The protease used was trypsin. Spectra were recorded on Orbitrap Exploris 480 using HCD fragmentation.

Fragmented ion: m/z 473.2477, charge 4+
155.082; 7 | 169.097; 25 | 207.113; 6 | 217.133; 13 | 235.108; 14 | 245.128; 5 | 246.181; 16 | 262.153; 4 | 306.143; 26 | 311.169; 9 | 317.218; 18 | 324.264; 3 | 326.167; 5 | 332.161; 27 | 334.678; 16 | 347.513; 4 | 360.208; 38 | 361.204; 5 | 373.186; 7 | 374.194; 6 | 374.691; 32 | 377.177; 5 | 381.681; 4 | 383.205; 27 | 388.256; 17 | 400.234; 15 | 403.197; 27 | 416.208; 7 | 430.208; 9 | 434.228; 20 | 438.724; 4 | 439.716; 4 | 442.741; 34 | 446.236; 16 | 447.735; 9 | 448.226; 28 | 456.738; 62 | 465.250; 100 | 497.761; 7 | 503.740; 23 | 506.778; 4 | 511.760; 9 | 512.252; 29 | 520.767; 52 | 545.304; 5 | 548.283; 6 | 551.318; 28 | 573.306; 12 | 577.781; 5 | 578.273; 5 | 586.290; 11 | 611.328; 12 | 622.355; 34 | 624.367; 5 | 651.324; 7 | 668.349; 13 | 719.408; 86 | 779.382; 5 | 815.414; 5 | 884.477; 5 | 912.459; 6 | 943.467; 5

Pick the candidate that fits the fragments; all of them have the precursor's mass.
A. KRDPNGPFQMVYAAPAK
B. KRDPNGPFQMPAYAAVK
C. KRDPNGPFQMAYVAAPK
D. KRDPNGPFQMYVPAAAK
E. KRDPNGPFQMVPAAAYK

The answer is KRDPNGPFQMPAYAAVK, option B. Counting the matched b and y ions gives 12 for A, 17 for B, 12 for C, 12 for D and 12 for E.

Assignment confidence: high
Explained peaks: y2 (246.18); y3 (317.22); y4 (388.26); y5 (551.32); y6 (622.36); y7 (719.41); y7²⁺ (360.21); b3 (400.23); b5 (611.33); b6 (668.35); b6²⁺ (334.68); b7²⁺ (383.21); b8 (912.46); b8²⁺ (456.74); b9²⁺ (520.77); b9³⁺ (347.51); b10²⁺ (586.29); b6-NH3 (651.32); b6-NH3²⁺ (326.17); b7-H2O²⁺ (374.19); b7-NH3²⁺ (374.69); b8-H2O²⁺ (447.74); b8-NH3²⁺ (448.23); b9-H2O²⁺ (511.76); b9-NH3²⁺ (512.25); b10-NH3²⁺ (577.78); a8 (884.48); internal GP (155.08); internal PA (169.10); internal AY-CO (207.11); internal PF-CO (217.13); internal AY (235.11); internal PF (245.13); internal AYA (306.14); internal PAY (332.16); internal PFQ (373.19); internal PAYA (403.20); internal GPFQ (430.21); internal PAYAAV (573.31)